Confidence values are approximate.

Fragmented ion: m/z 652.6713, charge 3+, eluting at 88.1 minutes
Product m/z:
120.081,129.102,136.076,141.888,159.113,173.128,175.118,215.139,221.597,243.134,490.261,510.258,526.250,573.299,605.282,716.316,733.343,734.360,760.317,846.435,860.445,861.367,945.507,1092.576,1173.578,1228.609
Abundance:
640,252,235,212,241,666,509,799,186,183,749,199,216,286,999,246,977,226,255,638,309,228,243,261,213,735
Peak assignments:
* 175.118 = y1
* 215.139 = a2
* 243.134 = b2
* 490.261 = y4
* 605.282 = y5
* 716.316 = y6-NH3
* 733.343 = y6
* 846.435 = y7
* 945.507 = y8
* 1228.609 = y11
Sequences that fit:
1. ELLDEKGPEVLQDSLDR (prob. 0.85)
2. ELLEAVEPEVLQDSLDR picked at isotope +1 (prob. 0.10)
The fragments do not clearly separate these candidates.
Chemical formula: C83H138N22O32
Calculated monoisotopic mass: 1954.9848 Da
Intensity explained: 57%
Backbone bonds with an ion: 8 of 16
Measured neutral mass: 1954.992 Da
Order taken from the database: E1-L2, L3-K6, G7-E9, S14-D16

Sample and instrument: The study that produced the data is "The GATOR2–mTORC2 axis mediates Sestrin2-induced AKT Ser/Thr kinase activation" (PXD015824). The specimen is from Homo sapiens. Conditions of this sample: strain: HepG2; material: cell lysate; extract: anti-Flag pull-down; time: 24 h after adenovirus. Digestion enzyme: trypsin. Fragment spectra were generated by HCD and measured on Orbitrap Fusion.